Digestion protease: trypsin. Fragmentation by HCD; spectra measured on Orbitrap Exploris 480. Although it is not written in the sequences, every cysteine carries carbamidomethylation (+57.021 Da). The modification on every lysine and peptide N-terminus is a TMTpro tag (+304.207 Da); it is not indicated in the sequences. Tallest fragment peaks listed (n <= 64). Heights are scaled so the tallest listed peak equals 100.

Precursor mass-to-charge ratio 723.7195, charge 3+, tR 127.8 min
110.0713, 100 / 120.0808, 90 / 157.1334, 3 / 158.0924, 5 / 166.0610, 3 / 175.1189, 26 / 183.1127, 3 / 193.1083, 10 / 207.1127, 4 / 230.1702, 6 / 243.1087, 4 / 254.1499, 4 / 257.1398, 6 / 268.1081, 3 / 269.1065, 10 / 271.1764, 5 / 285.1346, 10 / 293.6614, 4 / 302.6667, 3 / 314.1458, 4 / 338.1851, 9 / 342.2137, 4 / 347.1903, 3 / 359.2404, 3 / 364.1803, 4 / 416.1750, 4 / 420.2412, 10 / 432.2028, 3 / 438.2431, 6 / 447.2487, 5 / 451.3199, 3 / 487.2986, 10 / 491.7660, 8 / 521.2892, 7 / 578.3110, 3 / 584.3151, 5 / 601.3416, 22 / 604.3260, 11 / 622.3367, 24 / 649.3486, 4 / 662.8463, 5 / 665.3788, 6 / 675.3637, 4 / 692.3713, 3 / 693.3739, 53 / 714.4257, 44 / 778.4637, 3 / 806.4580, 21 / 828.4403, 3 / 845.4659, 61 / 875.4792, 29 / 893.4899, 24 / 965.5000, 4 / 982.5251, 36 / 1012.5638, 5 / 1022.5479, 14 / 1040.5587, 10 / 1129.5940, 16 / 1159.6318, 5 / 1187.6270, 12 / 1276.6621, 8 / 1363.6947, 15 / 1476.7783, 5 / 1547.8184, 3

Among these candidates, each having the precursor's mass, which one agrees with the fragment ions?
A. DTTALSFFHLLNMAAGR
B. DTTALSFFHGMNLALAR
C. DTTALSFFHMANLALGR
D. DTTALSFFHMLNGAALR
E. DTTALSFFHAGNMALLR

DTTALSFFHMLNGAALR, candidate D. Per candidate, the matched b and y ions number 18 for A, 19 for B, 19 for C, 22 for D and 18 for E.

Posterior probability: 99%
Peaks accounted for: 110.0713 [immonium H], 120.0808 [immonium F], 158.0924 [y_1-NH3], 175.1189 [y_1], 243.1087 [NGA internal], 257.1398 [FH-CO internal], 269.1065 [HM internal], 271.1764 [y_2-NH3], 285.1346 [FH internal], 314.1458 [NGAA internal], 342.2137 [y_3-NH3], 359.2404 [y_3], 416.1750 [FHM internal], 420.2412 [b_1], 432.2028 [FFH internal], 487.2986 [y_5], 491.7660 [y_9²⁺], 521.2892 [b_2], 584.3151 [y_6-NH3], 601.3416 [y_6], 604.3260 [b_3-H2O], 622.3367 [b_3], 662.8463 [b_9²⁺], 665.3788 [a_4], 675.3637 [b_4-H2O], 693.3739 [b_4], 714.4257 [y_7], 778.4637 [a_5], 806.4580 [b_5], 828.4403 [y_8-NH3], 845.4659 [y_8], 875.4792 [b_6-H2O], 893.4899 [b_6], 965.5000 [y_9-NH3], 982.5251 [y_9], 1012.5638 [a_7], 1022.5479 [b_7-H2O], 1040.5587 [b_7], 1129.5940 [y_10], 1159.6318 [a_8], 1187.6270 [b_8], 1276.6621 [y_11], 1363.6947 [y_12], 1476.7783 [y_13], 1547.8184 [y_14]